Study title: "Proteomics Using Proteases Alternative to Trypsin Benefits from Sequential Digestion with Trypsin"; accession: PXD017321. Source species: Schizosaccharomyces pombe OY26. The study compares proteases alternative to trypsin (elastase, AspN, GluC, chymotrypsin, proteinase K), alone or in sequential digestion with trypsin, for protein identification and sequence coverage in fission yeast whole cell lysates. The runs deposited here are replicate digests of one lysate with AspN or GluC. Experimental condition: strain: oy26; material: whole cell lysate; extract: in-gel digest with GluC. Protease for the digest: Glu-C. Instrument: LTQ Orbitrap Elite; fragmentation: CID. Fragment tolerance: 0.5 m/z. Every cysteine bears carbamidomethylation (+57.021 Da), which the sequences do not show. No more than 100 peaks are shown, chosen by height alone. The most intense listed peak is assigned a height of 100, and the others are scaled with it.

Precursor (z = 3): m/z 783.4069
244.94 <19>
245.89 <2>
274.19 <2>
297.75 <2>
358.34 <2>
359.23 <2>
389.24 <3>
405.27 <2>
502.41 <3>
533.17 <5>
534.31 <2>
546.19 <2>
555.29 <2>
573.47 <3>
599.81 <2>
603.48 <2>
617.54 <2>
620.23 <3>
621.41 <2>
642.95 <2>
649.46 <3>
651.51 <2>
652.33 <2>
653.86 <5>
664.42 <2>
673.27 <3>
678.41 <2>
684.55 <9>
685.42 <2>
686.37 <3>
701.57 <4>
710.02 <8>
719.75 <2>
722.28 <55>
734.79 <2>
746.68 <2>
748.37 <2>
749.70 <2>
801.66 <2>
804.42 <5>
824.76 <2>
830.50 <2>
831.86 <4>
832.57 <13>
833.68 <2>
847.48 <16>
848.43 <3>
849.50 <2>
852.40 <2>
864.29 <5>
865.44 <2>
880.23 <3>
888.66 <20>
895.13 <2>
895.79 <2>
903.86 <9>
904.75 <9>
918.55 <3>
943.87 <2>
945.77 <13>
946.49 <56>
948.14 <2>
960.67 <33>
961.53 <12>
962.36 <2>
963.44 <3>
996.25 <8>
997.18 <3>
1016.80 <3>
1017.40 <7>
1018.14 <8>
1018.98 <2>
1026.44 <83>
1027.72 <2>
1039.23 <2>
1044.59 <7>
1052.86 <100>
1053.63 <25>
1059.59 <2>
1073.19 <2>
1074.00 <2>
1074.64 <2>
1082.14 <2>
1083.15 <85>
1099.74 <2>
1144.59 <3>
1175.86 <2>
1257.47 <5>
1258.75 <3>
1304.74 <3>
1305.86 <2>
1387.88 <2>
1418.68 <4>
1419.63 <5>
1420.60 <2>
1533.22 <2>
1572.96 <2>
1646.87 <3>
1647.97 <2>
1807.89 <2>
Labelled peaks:
y2 244.94
y6(2+) 389.24
y7 864.29
y8 963.44
y11(2+) 652.33
y12 1418.68
y12(2+) 710.02
y14(2+) 831.86
y15(2+) 888.66
y16(2+) 946.49
y17(2+) 1026.44
y18(3+) 722.28
b6 686.37
b10 1144.59
b11 1257.47
b18(2+) 1052.86
y7-NH3 847.48
b11-H2O(2+) 620.23
y17(3+) or b12-H2O(2+) 684.55
y7-NH3 iso1 848.43
y7 iso1 865.44
What it could be:
- AILCDIDEDVIKVSKQYLPE [firm]
Molecular formula: C104H170N24O35S
Calculated mass: 2347.1981 Da
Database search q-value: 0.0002
Protein: Spermidine synthase (SPBC12C2.07c, Q09741)
Location: 115-134
Taxon: Schizosaccharomyces pombe
Precursor neutral mass: 2347.199 Da